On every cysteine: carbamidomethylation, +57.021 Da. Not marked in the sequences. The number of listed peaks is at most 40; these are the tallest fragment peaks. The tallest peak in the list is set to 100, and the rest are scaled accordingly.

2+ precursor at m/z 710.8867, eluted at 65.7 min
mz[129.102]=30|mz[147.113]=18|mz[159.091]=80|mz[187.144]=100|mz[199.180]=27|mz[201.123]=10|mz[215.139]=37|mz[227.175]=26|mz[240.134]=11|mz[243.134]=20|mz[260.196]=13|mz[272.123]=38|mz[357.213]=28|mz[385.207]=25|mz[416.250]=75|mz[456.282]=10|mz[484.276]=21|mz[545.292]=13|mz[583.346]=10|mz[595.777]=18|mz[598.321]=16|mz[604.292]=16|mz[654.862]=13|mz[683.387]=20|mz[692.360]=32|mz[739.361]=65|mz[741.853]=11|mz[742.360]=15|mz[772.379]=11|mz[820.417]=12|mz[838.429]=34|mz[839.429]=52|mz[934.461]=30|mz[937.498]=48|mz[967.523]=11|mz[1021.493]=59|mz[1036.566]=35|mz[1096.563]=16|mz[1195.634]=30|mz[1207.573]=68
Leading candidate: VGDIVVVPASSSYK
Probability correct: 90%
Calculated monoisotopic mass: 1419.7609 Da
Precursor error: -1.5 ppm
Share of listed intensity explained: 31%
Bonds covered: 6 of 13
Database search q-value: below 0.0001
Protein: Uncharacterized protein (DWX27_22945, A0AAQ0RQQ7)
Protein positions: 98-111
Organism: Bacteroides intestinalis
Stretches of unproven order: V1-D3, P8-Y13
What each peak is:
mz[129.102]=30 "a2"|mz[147.113]=18 "y1"|mz[159.091]=80 "?"|mz[187.144]=100 "?"|mz[199.180]=27 "?"|mz[201.123]=10 "?"|mz[215.139]=37 "?"|mz[227.175]=26 "?"|mz[240.134]=11 "?"|mz[243.134]=20 "?"|mz[260.196]=13 "?"|mz[272.123]=38 "b3"|mz[357.213]=28 "a4"|mz[385.207]=25 "b4"|mz[416.250]=75 "?"|mz[456.282]=10 "a5"|mz[484.276]=21 "b5"|mz[545.292]=13 "?"|mz[583.346]=10 "b6"|mz[595.777]=18 "?"|mz[598.321]=16 "?"|mz[604.292]=16 "?"|mz[654.862]=13 "?"|mz[683.387]=20 "?"|mz[692.360]=32 "?"|mz[739.361]=65 "y7"|mz[741.853]=11 "?"|mz[742.360]=15 "?"|mz[772.379]=11 "?"|mz[820.417]=12 "y8-H2O"|mz[838.429]=34 "y8"|mz[839.429]=52 "?"|mz[934.461]=30 "?"|mz[937.498]=48 "y9"|mz[967.523]=11 "?"|mz[1021.493]=59 "?"|mz[1036.566]=35 "y10"|mz[1096.563]=16 "?"|mz[1195.634]=30 "?"|mz[1207.573]=68 "?"
Probably mixed in: IIVEKPFGYDLK (2+), giving 227.175 (b2), 260.196 (y2), 839.429 (y7), 967.523 (y8), 1096.563 (y9), 1195.634 (y10)

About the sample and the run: Cleavage enzyme: trypsin. Spectra from Orbitrap Exploris 480, fragmentation method HCD.